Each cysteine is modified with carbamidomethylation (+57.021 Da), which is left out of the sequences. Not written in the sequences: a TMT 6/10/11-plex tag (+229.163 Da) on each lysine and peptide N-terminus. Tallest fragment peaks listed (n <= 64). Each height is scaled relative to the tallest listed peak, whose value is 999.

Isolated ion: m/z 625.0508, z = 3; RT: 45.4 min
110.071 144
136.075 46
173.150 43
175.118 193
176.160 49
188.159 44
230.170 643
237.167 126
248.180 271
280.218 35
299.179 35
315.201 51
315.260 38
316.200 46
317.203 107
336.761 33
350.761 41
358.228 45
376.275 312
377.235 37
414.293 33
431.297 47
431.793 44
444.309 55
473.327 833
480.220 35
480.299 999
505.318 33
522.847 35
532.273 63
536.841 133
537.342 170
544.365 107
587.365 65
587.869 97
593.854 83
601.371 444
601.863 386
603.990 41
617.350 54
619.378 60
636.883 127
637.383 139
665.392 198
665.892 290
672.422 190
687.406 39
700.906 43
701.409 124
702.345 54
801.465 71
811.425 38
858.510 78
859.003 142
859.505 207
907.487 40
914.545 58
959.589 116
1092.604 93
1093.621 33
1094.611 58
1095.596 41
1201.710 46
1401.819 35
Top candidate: KLSGDLEAGAPK (99%)
Modifications: only the fixed ones
Formula: C75[13C]12H148N17[15N]3O24
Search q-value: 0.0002
Organism: Mus musculus
Explained peaks:
b5++	480.299
y2	473.327
whole tag	230.170
y1	376.275
b9++ isotope	665.892
b9++	665.392
y5	672.422
b6++ isotope	537.342
b8++ isotope	637.383
b6++	536.841
b8++	636.883
y2++	237.167
b5	959.589
y3	544.365
y6	801.465
precursor-NH3+++	619.378
y7	914.545
b7	1201.710
b10++	700.906
b2++	350.761

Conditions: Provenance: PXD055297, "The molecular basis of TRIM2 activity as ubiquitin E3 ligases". The study covers Homo sapiens and Mus musculus. Experimental condition: method: TMT isobaric labelling, high pH reversed-phase fractionation, nanoLC-MS/MS DDA; fraction: fraction 3. Proteolytic enzyme: trypsin. Peptide fragmentation: HCD.